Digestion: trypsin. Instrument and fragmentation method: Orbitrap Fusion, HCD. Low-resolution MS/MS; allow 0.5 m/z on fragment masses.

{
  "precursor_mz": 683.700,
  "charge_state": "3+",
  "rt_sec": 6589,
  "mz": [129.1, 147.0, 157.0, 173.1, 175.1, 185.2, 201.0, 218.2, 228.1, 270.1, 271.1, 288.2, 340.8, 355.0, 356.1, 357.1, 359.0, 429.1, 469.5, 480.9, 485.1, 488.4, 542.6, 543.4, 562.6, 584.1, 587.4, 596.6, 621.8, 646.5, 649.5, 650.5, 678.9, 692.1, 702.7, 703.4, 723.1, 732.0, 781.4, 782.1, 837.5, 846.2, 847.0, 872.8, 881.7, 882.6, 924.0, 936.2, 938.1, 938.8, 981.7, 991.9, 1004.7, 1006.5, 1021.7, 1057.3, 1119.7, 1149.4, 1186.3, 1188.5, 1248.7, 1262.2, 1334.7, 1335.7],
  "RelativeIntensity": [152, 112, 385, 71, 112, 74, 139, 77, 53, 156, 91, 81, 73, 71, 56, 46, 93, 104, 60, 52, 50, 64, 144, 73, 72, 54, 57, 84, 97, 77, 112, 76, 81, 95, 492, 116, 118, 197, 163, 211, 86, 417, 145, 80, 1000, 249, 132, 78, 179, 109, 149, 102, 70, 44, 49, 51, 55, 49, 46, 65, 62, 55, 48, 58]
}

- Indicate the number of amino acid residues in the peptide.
  Its length is 18 residues.

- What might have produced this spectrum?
  SSIAEVQSEIERIFELAK
Chance of being right: 0.99

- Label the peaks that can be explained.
  218.2 [y(2)] | 1334.7 [y(11)] | 732.0 [y(12)^2+] | 781.4 [y(13)^2+] | 846.2 [y(14)^2+] | 881.7 [y(15)^2+] | 938.1 [y(16)^2+] | 981.7 [y(17)^2+] | 175.1 [b(2)] | 288.2 [b(3)] | 359.0 [b(4)] | 129.1 [y(1)-H2O] | 201.0 [y(2)-NH3] | 703.4 [y(6)-NH3] | 723.1 [y(12)-H2O^2+] | 157.0 [b(2)-H2O] | 270.1 [b(3)-H2O] | 147.0 [y(1) or a(2)]

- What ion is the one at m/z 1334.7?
  Peak at m/z 1334.7, assigned y(11): the last 11 residues (SEIERIFELAK), charge 1+.

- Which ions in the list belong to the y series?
  y2, y11, y12, y13, y14, y15, y16 and y17.